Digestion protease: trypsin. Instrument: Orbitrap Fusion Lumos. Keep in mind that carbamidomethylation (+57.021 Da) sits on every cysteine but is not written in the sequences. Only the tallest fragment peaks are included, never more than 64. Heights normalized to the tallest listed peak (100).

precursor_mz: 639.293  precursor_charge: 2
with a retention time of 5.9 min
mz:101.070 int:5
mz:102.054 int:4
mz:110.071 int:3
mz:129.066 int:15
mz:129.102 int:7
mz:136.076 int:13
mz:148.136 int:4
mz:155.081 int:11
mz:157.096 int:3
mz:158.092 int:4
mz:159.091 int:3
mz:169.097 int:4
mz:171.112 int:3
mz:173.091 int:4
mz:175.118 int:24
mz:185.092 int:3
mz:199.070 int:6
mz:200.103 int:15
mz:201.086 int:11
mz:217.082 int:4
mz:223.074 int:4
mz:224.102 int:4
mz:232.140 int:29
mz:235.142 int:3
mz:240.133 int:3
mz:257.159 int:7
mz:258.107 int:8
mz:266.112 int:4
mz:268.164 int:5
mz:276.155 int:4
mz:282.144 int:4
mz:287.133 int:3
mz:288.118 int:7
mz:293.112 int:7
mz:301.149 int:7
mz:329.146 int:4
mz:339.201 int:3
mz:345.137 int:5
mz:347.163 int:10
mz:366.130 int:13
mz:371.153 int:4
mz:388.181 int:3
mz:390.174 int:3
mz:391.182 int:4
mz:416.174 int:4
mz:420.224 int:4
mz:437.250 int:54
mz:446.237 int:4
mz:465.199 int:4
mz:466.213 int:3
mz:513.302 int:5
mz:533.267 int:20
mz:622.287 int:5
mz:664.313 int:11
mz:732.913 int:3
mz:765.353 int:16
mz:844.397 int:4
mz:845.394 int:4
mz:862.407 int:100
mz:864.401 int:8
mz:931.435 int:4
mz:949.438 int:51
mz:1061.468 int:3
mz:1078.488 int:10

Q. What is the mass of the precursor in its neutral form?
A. 1276.571 Da, calculated as (m/z − 1.00728) × 2.

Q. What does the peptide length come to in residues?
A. Length: 13 residues.

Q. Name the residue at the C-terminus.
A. Residue: arginine (R).

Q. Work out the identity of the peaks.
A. 175.118 = y1 +R; 232.140 = y2 +G; 347.163 = y3 +D; 446.237 = y4 +V; 533.267 = y5 +S; 664.313 = y6 +M; 765.353 = y7 +T; 862.407 = y8 +P; 949.438 = y9 +S; 1078.488 = y10 +E; 129.066 = b2 +AG; 200.103 = b3 +A; 329.146 = b4 +E; 416.174 = b5 +S; 931.435 = b10; 158.092 = y1-NH3; 844.397 = y8-H2O; 845.394 = y8-NH3; 466.213 = y9-H2O++; 1061.468 = y10-NH3; 101.070 = a2; 301.149 = a4; 388.181 = a5; 157.096 = int SP-CO; 173.091 = int AE-CO; 185.092 = int SP; 199.070 = int ES-H2O; 201.086 = int AE; 217.082 = int ES; 258.107 = int GAE; 288.118 = int AES; 345.137 = int GAES; 102.054 = imm E

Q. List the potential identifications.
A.
#1 AGAESPTMSVDGR: firm, 99%

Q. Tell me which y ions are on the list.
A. y1, y2, y3, y4, y5, y6, y7, y8, y9 and y10.